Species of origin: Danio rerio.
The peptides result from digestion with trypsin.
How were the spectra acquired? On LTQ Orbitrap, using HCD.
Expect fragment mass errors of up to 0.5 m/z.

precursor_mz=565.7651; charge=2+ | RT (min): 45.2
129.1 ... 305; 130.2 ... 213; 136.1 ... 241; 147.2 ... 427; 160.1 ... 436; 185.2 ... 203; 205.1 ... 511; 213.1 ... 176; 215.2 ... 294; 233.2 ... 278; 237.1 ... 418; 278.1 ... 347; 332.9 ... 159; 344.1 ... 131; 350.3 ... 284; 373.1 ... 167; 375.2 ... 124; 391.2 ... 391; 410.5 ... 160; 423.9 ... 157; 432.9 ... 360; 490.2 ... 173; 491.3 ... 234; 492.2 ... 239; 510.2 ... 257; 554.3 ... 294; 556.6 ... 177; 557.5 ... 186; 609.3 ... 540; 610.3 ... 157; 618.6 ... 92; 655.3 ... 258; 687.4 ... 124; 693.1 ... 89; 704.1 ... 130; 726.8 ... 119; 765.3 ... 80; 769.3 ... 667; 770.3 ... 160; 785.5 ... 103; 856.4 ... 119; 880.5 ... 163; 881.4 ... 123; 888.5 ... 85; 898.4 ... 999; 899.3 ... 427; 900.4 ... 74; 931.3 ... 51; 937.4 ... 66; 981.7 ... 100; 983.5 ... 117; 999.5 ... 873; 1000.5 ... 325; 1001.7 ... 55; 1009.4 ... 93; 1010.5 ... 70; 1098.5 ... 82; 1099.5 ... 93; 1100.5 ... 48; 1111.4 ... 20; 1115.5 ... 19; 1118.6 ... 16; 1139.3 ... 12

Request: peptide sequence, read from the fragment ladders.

The precursor ion (m/z 565.7651, charge 2+) has a neutral mass of 1129.516 Da.

Starting from water plus a proton (19.018), the y series reads from the C-terminus:
y1 147.2: +128.2 = K/Q
y2 278.1: +130.9 = M
y3 391.2: +113.1 = L/I
y4 554.3: +163.1 = Y
y5 655.3: +101.0 = T
y6 769.3: +114.0 = N
y7 898.4: +129.1 = E
y8 999.5: +101.1 = T
Difference between MH+ and the last y ion: 131.0 = M

Match: MTENTYLMK, calculated mass 1129.515 Da. Note that the steps do not separate L from I or K from Q.

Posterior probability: 99%
Assignments: y1-H2O+ (129.1), imm(Y) (136.1), y1+ (147.2), a2+ (205.1), b2-H2O+ (215.2), b2+ (233.2), y2+ (278.1), b3-H2O+ (344.1), y3-H2O+ (373.1), y3+ (391.2), y4+ (554.3), precursor-H2O++ (556.6), y5+ (655.3), y6+ (769.3), y6+ 13C (770.3), y7+ (898.4), y7+ 13C (899.3), y8+ (999.5), y8+ 13C (1000.5)